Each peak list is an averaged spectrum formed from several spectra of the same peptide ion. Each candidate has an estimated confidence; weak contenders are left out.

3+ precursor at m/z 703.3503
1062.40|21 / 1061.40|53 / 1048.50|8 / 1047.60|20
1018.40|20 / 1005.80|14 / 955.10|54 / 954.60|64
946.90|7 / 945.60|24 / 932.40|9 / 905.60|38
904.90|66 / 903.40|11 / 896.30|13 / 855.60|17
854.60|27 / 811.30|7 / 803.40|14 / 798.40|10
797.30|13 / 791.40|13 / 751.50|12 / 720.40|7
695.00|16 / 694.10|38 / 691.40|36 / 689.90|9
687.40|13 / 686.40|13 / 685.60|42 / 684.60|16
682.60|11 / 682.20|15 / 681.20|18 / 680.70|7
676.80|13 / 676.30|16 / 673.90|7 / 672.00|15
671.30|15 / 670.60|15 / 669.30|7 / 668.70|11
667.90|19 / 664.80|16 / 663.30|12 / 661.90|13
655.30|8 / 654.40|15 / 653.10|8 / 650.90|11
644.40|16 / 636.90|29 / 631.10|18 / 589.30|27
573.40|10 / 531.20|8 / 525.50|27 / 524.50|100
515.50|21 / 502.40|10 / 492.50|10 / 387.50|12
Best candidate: VTVTDKQC[Carbamidomethyl]EPM[Oxidation]TITVNAGK
Match probability: 0.99
Modifications: carbamidomethylation on C8 and oxidation on M11
Chemical formula: C87H150N24O32S2
Explained intensity: 36%
Bonds covered: 9 of 18
Protein: Iron uptake system component EfeO (efeO, P0AB24)
Location: 34-52
Species: Escherichia coli
Order taken from the database: V1-T2, D5-Q7, P10-M11, T12-I13, V15-K19
Fragment assignments: 524.50 (y10++); 904.90 (y16++); 954.60 (y17++); 1061.40 (b9+); 854.60 (y15++); 589.30 (y6+); 1062.40 (b9+ isotope); 1047.60 (y10+); 644.40 (b6+ or b11-H2O++); 803.40 (y8+); 932.40 (b8+); 531.20 (b9++); 1048.50 (y10+ isotope); 653.10 (b11++); 669.30 (y12++); 811.30 (b14++)

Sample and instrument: The sample material stems from Escherichia coli. Acquired with CID fragmentation. MS2 resolution: low (0.5 m/z tolerance).